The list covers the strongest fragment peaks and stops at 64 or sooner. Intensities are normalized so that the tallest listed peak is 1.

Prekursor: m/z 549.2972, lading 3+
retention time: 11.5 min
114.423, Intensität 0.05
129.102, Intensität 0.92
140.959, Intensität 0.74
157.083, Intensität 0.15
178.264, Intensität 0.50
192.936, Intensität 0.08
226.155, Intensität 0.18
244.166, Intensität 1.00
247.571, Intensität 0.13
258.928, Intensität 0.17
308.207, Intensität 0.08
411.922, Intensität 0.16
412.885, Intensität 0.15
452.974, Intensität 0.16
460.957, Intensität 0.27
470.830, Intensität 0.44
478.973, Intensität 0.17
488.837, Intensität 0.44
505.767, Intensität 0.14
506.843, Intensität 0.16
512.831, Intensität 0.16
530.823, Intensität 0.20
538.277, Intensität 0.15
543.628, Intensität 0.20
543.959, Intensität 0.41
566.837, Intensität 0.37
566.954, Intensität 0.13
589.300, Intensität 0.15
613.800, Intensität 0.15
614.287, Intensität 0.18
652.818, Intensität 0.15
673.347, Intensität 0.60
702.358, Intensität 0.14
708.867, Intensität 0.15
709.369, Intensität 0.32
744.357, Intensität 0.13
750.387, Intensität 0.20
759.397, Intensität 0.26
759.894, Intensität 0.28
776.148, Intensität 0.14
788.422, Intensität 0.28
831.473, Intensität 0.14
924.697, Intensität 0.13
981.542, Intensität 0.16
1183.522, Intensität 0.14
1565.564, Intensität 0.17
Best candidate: KTAPASSSKSQTEVPK
Certainty: 0.90
Close rivals: none in contention
Mods: none | Formula: C69H120N20O26 | Precursor mass error: +0.9 ppm | Explained intensity: 36% | Bonds covered: 7 of 15 | Taxon: Homo sapiens | Order not shown by the fragments: P4-A5, S6-K9, S10-V14
Peak annotations:
| m/z | ion |
|---|---|
| 129.102 | y_1-H2O |
| 226.155 | y_2-H2O |
| 244.166 | y_2 |
| 543.628 | precursor-NH3^3 |
| 589.300 | y_11^2 |
| 673.347 | y_13^2 |
| 708.867 | y_14^2 |
| 750.387 | b_15^2 |
| 759.397 | y_15^2 |
| 759.894 | y_15^2 13C |
| 788.422 | y_7 |

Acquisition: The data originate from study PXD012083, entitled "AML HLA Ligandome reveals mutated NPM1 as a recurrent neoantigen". Origin (species): Homo sapiens. Recorded for this sample: clinical group: acute myeloid leukemia; extract: HLA-bound peptides (immunoprecipitation). Take into account that no protease digestion was applied to these peptides. Fragmented using HCD.